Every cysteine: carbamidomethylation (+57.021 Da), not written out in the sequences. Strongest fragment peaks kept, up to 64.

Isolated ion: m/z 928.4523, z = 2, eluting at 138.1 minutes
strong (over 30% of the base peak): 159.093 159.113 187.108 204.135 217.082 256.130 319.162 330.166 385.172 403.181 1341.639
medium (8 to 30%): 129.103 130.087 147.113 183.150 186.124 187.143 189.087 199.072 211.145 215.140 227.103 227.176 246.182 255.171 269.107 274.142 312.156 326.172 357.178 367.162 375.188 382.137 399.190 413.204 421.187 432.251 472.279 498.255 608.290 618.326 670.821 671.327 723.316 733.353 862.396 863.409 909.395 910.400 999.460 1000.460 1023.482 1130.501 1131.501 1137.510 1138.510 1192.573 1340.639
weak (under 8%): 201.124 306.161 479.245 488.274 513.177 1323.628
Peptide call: SVSELPIMHQ(+0.98)DWLN(+0.98)GK (0.99)
Mods: deamidation on Q10 and deamidation on N14
Theoretical neutral mass: 1854.8822 Da
Mass error: +4.2 ppm
Share of listed intensity explained: 74%
Cleavages seen: 13 of 15
Neutral mass: 1854.890 Da
Peak annotations: 129.103 (y1-H2O) | 130.087 (y1-NH3) | 147.113 (y1) | 159.093 (W immonium) | 159.113 (a2) | 183.150 (LP-CO internal) | 186.124 (y2-H2O) | 187.108 (b2) | 189.087 (SE-CO internal) | 199.072 (SE-H2O internal) | 204.135 (y2) | 211.145 (LP internal) | 217.082 (SE internal) | 256.130 (b3-H2O) | 269.107 (MH internal) | 274.142 (b3) | 312.156 (SEL-H2O internal) | 319.162 (y3) | 330.166 (SEL internal) | 375.188 (a4) | 382.137 (HQ(+0.98)D internal) | 385.172 (b4-H2O) | 403.181 (b4) | 432.251 (y4) | 479.245 (PIMH internal) | 498.255 (b5-H2O) | 513.177 (MHQ(+0.98)D internal) | 608.290 (PIMHQ(+0.98) internal) | 618.326 (y5) | 670.821 (y11++) | 723.316 (PIMHQ(+0.98)D internal) | 733.353 (y6) | 862.396 (y7) | 999.460 (y8) | 1000.460 (y8 isotope) | 1130.501 (y9) | 1340.639 (y11)

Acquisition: Digestion of the proteins employed trypsin. Setup: Q Exactive HF, HCD.